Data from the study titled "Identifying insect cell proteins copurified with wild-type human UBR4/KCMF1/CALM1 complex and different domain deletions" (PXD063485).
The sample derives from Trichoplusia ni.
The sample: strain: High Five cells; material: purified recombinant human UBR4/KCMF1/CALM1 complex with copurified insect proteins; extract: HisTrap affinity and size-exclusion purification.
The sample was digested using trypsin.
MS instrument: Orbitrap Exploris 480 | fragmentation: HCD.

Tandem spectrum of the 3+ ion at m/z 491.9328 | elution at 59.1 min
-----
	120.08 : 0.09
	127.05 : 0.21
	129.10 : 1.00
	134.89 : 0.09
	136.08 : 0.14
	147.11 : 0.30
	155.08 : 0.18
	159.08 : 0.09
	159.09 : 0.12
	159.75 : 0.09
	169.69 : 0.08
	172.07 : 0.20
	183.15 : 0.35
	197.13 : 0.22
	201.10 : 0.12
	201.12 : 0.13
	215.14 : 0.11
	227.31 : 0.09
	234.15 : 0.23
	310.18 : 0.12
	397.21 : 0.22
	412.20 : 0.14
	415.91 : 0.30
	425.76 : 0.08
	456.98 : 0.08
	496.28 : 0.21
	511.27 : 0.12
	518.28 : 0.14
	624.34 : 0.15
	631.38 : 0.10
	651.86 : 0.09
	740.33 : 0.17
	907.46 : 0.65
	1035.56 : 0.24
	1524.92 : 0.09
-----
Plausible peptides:
#1 GGGGPIKPWQVYSK | firm
Mods: none | Formula: C69H104N18O18 | Theoretical neutral mass: 1472.7776 Da | Error: -0.7 ppm | Matched intensity: 59% | Measured neutral mass: 1472.777 Da | Residues whose order the peaks leave open: G4-I6, P8-W9
Peak identities:
-----
	120.08 : 0.09 <?>
	127.05 : 0.21 <?>
	129.10 : 1.00 <y1-18>
	134.89 : 0.09 <?>
	136.08 : 0.14 <Y immonium>
	147.11 : 0.30 <y1>
	155.08 : 0.18 <?>
	159.08 : 0.09 <?>
	159.09 : 0.12 <W immonium>
	159.75 : 0.09 <?>
	169.69 : 0.08 <?>
	172.07 : 0.20 <b3>
	183.15 : 0.35 <?>
	197.13 : 0.22 <?>
	201.10 : 0.12 <?>
	201.12 : 0.13 <?>
	215.14 : 0.11 <?>
	227.31 : 0.09 <?>
	234.15 : 0.23 <y2>
	310.18 : 0.12 <?>
	397.21 : 0.22 <y3>
	412.20 : 0.14 <internal PWQ>
	415.91 : 0.30 <?>
	425.76 : 0.08 <?>
	456.98 : 0.08 <?>
	496.28 : 0.21 <y4>
	511.27 : 0.12 <internal PWQV>
	518.28 : 0.14 <y8^2>
	624.34 : 0.15 <y5>
	631.38 : 0.10 <?>
	651.86 : 0.09 <y11^2>
	740.33 : 0.17 <?>
	907.46 : 0.65 <y7>
	1035.56 : 0.24 <y8>
	1524.92 : 0.09 <?>
-----